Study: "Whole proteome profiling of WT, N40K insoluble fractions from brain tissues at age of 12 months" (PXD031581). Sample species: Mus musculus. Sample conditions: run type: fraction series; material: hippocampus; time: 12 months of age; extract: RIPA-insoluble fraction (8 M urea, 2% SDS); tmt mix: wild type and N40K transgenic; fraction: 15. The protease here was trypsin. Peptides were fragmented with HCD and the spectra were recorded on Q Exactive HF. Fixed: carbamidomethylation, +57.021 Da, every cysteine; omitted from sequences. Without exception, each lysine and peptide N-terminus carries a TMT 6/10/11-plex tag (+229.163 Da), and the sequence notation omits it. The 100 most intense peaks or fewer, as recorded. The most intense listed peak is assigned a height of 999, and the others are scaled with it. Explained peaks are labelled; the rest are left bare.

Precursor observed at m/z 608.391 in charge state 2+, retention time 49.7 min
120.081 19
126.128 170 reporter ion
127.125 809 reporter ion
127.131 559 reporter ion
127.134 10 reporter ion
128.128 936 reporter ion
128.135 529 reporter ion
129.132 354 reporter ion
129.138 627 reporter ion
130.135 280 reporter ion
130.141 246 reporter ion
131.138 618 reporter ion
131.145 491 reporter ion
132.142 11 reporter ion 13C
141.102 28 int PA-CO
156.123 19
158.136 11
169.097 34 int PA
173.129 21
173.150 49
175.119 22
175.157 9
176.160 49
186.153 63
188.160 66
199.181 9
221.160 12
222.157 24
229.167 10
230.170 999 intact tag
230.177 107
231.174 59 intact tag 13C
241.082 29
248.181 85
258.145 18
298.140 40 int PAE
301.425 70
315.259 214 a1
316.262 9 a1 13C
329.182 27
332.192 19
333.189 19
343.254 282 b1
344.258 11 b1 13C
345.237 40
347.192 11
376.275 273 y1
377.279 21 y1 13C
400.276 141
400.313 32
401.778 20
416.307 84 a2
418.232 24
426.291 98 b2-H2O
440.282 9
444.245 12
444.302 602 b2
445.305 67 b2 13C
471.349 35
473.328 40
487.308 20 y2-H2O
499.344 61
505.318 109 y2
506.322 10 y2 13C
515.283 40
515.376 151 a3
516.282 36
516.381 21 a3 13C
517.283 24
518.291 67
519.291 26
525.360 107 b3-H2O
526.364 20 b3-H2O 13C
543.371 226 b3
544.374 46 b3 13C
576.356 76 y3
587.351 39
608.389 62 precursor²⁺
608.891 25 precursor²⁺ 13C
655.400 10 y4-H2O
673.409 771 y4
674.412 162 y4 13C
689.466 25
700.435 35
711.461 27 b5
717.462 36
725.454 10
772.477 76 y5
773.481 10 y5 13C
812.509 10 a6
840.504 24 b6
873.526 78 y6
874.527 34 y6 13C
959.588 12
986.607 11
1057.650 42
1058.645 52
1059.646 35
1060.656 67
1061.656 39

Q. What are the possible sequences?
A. LTVPAEK
Assignment confidence: very high, 99%
Alternatives: n/a